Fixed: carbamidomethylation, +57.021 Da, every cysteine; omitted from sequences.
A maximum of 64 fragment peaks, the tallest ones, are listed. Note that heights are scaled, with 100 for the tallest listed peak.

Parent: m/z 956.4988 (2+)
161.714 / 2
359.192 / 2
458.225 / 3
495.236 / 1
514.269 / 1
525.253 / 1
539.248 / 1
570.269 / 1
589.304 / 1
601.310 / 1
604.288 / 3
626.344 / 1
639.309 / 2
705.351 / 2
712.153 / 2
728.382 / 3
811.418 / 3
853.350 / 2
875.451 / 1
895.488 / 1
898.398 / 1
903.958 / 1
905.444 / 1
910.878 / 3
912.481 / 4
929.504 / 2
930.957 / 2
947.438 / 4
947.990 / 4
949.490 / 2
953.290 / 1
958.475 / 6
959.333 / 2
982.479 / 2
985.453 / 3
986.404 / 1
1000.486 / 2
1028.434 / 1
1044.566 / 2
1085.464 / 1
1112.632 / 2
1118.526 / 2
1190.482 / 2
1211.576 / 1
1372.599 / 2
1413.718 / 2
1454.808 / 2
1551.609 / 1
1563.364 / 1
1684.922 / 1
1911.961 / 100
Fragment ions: y5 601.310 | y10 1112.632 | b4 458.225 | b10 1000.486 | y8-NH3 895.488 | b10-H2O 982.479 | prec-NH3++ 947.990
Sequences that fit:
1) QTDLPSGTSIPTLEEPVK | 60%

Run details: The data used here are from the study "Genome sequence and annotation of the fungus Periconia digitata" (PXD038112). The biological material was derived from Periconia digitata. Mycelium ground in liquid nitrogen, sequential Tris/NaCl/urea/guanidine extraction, reduction, alkylation, trypsin digestion, C18 cleanup; nanoUHPLC timsTOF Pro PASEF DDA, Aurora C18 column, 57 min gradient. Sample conditions: strain: Y3 (CNCM I-4278); material: mycelium. Digestion protease: trypsin. Instrument of acquisition: timsTOF Pro.